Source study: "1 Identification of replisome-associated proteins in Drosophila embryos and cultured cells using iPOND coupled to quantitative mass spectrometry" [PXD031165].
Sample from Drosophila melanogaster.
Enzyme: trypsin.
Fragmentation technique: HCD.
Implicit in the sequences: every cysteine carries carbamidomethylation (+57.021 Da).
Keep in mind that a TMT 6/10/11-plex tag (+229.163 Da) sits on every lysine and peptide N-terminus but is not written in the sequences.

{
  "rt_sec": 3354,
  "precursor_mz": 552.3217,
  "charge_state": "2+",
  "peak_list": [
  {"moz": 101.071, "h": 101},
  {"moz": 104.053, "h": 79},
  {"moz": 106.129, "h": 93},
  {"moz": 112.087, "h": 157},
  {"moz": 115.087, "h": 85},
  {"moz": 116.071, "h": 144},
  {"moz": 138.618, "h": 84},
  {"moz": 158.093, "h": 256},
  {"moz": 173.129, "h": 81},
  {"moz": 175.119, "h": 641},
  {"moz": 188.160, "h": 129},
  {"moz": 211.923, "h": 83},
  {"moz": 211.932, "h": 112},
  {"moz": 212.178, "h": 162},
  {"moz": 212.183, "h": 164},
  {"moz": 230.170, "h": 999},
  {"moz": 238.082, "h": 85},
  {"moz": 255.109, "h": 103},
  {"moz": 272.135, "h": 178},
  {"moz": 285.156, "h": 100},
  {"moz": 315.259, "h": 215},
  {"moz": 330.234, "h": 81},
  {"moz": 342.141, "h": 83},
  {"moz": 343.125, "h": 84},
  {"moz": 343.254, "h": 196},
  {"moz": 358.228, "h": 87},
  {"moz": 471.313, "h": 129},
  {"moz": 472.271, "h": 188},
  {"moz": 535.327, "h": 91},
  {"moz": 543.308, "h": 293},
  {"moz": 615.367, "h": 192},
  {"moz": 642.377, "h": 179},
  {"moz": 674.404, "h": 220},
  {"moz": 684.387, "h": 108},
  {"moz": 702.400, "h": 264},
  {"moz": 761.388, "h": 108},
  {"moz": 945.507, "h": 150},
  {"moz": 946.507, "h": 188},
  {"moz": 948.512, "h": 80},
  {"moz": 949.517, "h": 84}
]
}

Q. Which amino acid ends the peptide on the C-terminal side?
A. R = arginine.

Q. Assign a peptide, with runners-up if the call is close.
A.
  IQSGSLNR [99%]

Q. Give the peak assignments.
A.
| m/z | ion |
|---|---|
| 101.071 | imm Q |
| 112.087 | imm R-NH3 |
| 158.093 | y1-NH3 |
| 175.119 | y1 |
| 230.170 | intact tag |
| 272.135 | y2-NH3 |
| 315.259 | a1 |
| 343.254 | b1 |
| 471.313 | b2 |
| 615.367 | b4 |
| 674.404 | a5 |
| 684.387 | b5-H2O |
| 702.400 | b5 |
| 761.388 | y7 |

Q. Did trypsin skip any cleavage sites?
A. No missed sites.

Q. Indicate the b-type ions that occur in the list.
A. b1, b2, b4 and b5.

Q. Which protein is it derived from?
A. LD32453p (Q4QQB8), residues 590 to 597; it is shared, with other genes numbering 1.

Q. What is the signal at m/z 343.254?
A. The peak at m/z 343.254 is b1: the first residue (I), charge 1+.